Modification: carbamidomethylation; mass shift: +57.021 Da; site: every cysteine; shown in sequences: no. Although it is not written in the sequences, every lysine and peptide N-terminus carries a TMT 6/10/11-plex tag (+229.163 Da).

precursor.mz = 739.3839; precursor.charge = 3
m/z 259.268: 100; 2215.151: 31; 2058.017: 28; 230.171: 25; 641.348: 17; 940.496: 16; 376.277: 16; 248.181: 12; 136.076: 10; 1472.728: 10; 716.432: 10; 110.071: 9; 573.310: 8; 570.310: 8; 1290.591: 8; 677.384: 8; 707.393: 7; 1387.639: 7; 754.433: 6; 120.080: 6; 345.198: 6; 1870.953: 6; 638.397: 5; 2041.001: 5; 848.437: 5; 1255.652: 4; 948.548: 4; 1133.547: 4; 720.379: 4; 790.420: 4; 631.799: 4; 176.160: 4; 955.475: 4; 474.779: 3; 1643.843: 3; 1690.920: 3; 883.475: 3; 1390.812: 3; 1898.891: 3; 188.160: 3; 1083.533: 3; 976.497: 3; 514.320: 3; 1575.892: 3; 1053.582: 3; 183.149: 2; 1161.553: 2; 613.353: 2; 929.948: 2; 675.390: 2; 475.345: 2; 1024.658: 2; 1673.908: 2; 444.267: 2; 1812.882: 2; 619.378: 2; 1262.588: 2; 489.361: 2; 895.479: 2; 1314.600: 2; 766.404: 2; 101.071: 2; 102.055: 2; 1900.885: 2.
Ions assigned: 376.277 is y1, 619.378 is y3, 716.432 is y4, 1643.843 is y11, 345.198 is b1, 444.267 is b2, 573.310 is b3, 720.379 is b4, 848.437 is b5, 976.497 is b6, 1290.591 is b8, 1387.639 is b9, 1262.588 is a8, 101.071 is imm Q, 102.055 is imm E, 120.080 is imm F, 136.076 is imm Y, 230.171 is whole tag
Likeliest peptide: DVEFQQYEPIPGWK, carrying a sodium ion in place of a proton (+21.982 Da) at an undetermined site (strong)
From protein: Copper-binding protein CutI (cutI, P94431) | Residues: 65-78

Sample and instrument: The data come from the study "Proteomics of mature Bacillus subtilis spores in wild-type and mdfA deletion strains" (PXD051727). The origin of the sample is Bacillus subtilis PY79. Sample details: strain: PY79; material: mature spores; extract: high pH reversed-phase peptide fraction; fraction: 4. Proteolysis was carried out with trypsin. Mass spectrometer: Orbitrap Fusion.